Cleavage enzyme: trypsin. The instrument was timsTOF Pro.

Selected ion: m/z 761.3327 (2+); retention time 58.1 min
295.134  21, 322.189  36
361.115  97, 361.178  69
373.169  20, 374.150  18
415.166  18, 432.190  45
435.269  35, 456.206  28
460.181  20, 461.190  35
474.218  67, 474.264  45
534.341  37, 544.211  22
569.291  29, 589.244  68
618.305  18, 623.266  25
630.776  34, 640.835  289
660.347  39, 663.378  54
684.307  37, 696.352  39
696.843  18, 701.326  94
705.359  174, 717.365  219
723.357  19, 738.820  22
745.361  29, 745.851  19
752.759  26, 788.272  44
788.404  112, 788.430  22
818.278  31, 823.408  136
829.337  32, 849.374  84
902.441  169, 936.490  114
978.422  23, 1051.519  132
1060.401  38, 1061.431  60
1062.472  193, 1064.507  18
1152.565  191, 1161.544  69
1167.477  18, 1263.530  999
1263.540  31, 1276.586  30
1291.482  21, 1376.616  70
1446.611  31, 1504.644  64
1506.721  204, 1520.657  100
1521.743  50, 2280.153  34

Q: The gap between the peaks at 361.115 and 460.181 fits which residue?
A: For a gap of 99.066, the match is valine (V), with residue mass 99.068.

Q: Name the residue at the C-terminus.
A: Arginine, R.

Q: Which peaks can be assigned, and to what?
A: 361.178 is y3+, 474.264 is y4+, 660.347 is y5+, 717.365 is y6+, 788.404 is y7+, 902.441 is y8+, 1062.472 is y9+, 1161.544 is y10+, 1276.586 is y11+, 361.115 is b4+, 460.181 is b5+, 1446.611 is y13-H2O+, 788.272 is b8-NH3+, 432.190 is a5+, 374.150 is VC[Carbamidomethyl]N internal

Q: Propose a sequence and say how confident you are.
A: GGMDVC[Carbamidomethyl]NAGWLADR
ID confidence: high, 99%

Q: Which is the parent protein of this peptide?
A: Aggrecan core protein (acana, A0A6P6PU88, Carassius auratus), residues 294 to 307; the same sequence is also encoded elsewhere (other genes: 19).

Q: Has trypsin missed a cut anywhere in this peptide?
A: No site was missed.

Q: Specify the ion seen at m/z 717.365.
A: Ion y6+ is the peak at m/z 717.365: the last 6 residues (GWLADR), charge 1+.